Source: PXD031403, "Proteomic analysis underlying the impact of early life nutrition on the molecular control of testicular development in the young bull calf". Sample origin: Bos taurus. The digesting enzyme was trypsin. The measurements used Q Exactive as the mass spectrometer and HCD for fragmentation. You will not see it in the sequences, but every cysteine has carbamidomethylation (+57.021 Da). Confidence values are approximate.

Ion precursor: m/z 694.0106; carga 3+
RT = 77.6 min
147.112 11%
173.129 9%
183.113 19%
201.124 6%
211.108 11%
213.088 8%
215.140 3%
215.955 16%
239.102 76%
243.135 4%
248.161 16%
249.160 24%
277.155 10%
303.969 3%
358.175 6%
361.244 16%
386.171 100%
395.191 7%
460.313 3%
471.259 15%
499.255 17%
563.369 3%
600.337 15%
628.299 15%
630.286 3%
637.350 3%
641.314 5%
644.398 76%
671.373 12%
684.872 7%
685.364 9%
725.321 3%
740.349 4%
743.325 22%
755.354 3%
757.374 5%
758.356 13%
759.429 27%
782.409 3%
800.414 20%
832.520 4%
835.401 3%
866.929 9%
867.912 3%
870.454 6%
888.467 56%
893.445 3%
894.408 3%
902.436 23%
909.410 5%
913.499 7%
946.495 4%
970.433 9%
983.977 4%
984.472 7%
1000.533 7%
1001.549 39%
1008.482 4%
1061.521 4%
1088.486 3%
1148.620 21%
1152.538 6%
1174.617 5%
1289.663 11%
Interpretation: LYASDQEVLDMHDFLRK
Est. probability: 90%
PTMs: none | Formula: C92H142N24O29S | Calculated monoisotopic mass: 2079.0095 Da | Precursor error: +0.2 ppm | Precursor neutral mass: 2079.010 Da | Stretches of unproven order: S4-E7, M11-D13, F14-R16
What each peak is:
147.112 y1
249.160 a2
277.155 b2
563.369 y4
637.350 y10 2+
757.374 y12-NH3 2+
866.929 y14 2+
893.445 y15-H2O 2+
902.436 y15 2+
946.495 y7
983.977 y16 2+
984.472 y16 2+ 13C
1061.521 y8
1174.617 y9